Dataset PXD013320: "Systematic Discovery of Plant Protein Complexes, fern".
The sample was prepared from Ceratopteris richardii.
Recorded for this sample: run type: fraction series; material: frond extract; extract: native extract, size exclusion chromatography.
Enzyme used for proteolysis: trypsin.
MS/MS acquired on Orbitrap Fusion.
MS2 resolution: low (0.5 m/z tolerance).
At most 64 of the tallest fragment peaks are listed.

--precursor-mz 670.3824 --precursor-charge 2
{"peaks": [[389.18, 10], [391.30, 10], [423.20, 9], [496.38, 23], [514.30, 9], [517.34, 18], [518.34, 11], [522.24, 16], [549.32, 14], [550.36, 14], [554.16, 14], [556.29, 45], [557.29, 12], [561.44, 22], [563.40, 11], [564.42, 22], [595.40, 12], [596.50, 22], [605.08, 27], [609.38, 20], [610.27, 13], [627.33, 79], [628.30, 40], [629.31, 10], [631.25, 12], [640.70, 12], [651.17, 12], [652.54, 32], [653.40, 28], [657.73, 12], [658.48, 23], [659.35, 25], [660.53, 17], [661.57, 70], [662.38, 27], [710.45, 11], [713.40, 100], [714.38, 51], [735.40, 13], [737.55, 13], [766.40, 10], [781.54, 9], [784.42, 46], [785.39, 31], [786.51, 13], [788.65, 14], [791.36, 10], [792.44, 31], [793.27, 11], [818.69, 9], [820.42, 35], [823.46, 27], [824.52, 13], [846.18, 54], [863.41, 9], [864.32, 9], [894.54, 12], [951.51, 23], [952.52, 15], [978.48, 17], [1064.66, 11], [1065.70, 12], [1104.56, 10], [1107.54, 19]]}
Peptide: VVQTQAPVQLGSL
Match confidence: probable, 85%
Competing matches: another sequence or form, unlikely, 15%
Mods: none
Chemical formula: C59H102N16O19
Calculated monoisotopic mass: 1338.7507 Da
Error: -0.3 ppm
Explained intensity: 43%
Matched peaks: 389.18 (y4), 517.34 (y5), 556.29 (b5), 557.29 (b5+i), 609.38 (b6-H2O), 627.33 (b6), 628.30 (b6+i), 661.57 (precursor-H2O(2+)), 713.40 (y7), 714.38 (y7+i), 766.40 (y8-H2O), 784.42 (y8), 823.46 (b8), 824.52 (b8+i), 951.51 (b9), 952.52 (b9+i), 1064.66 (b10), 1104.56 (b11-NH3)